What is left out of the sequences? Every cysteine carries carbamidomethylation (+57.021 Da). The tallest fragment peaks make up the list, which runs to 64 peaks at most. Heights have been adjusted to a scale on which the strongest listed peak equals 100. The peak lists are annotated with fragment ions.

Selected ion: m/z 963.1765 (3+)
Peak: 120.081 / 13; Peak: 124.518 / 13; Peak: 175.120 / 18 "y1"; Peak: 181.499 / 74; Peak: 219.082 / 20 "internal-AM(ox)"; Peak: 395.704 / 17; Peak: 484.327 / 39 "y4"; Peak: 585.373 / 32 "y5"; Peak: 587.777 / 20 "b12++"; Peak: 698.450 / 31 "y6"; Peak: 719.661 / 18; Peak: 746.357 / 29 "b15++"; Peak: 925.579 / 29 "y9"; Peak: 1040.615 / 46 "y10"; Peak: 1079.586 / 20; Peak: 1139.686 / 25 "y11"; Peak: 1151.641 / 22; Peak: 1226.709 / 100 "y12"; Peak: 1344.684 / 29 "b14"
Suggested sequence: DGGQIQHPGAVNVAM(ox)AVSVDGGLLTPVLR (prob. 90%)
PTMs: oxidation on M15
Calculated monoisotopic mass: 2886.5022 Da
Precursor error: +1.9 ppm
Explained intensity: 70%
Bonds covered: 11 of 28
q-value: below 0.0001
Measured neutral mass: 2886.508 Da

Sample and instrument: Species of origin: Toxoplasma gondii ME49. Conditions of this sample: strain: ME49; extract: in-gel tryptic digest. Peptides were produced with trypsin as the protease. For these measurements the instrument was Orbitrap Eclipse.